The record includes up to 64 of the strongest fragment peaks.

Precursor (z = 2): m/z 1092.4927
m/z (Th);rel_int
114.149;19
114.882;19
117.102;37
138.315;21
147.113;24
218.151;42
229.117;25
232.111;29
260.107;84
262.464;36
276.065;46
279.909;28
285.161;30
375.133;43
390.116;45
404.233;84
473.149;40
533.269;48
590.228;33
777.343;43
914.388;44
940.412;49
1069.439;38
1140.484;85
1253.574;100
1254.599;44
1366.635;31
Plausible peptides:
1. VC[+57.0215]DNTLDIIAEYDEEWAK: almost certain
PTMs: carbamidomethylation on C2
Precursor error: -0.9 ppm
Intensity explained: 73%
Backbone bonds with an ion: 13 of 17
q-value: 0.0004
Measured neutral mass: 2182.971 Da
Order taken from the database: V1-C2, N4-T5, L6-D7, D13-E14
Peak annotations: 147.113 = y_1 +K, 218.151 = y_2 +A, 404.233 = y_3 +W, 533.269 = y_4 +E, 777.343 = y_6 +DE, 940.412 = y_7 +Y, 1069.439 = y_8 +E, 1140.484 = y_9 +A, 1253.574 = y_10 +I, 1366.635 = y_11 +I, 260.107 = b_2 +VC[+57.0215], 375.133 = b_3 +D, 590.228 = b_5 +NT, 914.388 = b_8-17, 232.111 = a_2, 229.117 = int(LD), 276.065 = int(C[+57.0215]D)

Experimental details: The protease here was trypsin. Acquired on Orbitrap Fusion Lumos.